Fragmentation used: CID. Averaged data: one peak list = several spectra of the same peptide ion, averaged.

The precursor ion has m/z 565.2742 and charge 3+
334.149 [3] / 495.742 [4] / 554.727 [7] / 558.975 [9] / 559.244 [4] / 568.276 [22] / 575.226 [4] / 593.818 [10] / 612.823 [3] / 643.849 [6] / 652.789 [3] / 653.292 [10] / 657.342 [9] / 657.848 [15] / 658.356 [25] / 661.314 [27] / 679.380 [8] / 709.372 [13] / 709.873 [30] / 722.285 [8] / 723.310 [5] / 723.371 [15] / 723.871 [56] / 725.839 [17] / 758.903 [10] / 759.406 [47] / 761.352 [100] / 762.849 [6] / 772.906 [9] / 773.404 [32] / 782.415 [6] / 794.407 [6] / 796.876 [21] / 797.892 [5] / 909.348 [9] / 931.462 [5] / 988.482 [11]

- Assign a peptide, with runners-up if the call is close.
  TAAEWFGHDHQPVAK (very high, 99%)

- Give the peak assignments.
  679.380 -> y6, 794.407 -> y7, 931.462 -> y8, 988.482 -> y9, 568.276 -> y10++, 661.314 -> y11++, 725.839 -> y12++, 761.352 -> y13++, 796.876 -> y14++, 559.244 -> b5